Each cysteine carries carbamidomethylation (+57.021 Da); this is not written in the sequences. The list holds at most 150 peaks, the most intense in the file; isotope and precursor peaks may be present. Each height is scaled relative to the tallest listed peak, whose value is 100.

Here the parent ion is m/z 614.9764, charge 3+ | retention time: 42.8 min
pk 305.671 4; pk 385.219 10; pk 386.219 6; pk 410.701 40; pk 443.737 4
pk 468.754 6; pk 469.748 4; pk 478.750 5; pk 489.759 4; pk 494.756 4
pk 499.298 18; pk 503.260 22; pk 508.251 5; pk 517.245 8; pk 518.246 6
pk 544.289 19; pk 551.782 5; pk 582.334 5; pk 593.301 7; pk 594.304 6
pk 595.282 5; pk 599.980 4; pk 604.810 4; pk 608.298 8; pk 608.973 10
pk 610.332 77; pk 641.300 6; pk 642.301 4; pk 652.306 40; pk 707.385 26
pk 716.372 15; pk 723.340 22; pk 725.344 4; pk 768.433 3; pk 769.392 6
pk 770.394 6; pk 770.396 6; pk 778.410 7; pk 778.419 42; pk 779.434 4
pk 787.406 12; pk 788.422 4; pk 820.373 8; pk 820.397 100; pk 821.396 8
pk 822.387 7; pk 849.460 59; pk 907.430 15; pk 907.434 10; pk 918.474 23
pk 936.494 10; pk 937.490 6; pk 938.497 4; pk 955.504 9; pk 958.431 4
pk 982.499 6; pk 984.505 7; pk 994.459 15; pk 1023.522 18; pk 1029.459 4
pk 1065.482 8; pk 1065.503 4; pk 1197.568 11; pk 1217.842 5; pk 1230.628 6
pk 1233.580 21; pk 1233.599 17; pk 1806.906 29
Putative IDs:
* RLDPQPAASSPAGSGFER: confident
Share of listed intensity explained: 69%; Bonds covered: 11 of 17; Measured neutral mass: 1841.907 Da; Residues the ladder does not order: R1-D3, P4-Q5, G15-R18
Labelled peaks:
| m/z | ion |
|---|---|
| 508.25 | y4 |
| 595.28 | y5 |
| 652.31 | y6 |
| 723.34 | y7 |
| 820.40 | y8 |
| 410.70 | y8^2+ |
| 907.43 | y9 |
| 994.46 | y10 |
| 1065.50 | y11 |
| 1233.58 | y13 |
| 385.22 | b3 |
| 610.33 | b5 |
| 305.67 | b5^2+ |
| 707.39 | b6 |
| 778.42 | b7 |
| 849.46 | b8 |
| 936.49 | b9 |
| 468.75 | b9^2+ |
| 1023.52 | b10 |
| 608.30 | y13-H2O^2+ |
| 593.30 | b5-NH3 |
| 918.47 | b9-H2O |
| 503.26 | b10-H2O^2+ |
| 551.78 | b11-H2O^2+ |
| 1230.63 | b13-H2O |
| 582.33 | a5 |
| 608.97 | p-H2O^3+ |
| 517.25 | internal PAGSGF |
| 594.30 | b5-NH3 iso1 |
| 821.40 | y8 iso1 |
| 937.49 | b9 iso1 |
| 938.50 | b9 iso2 |

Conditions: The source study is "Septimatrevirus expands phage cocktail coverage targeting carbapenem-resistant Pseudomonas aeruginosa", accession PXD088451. For digestion, trypsin was used. Run on timsTOF HT.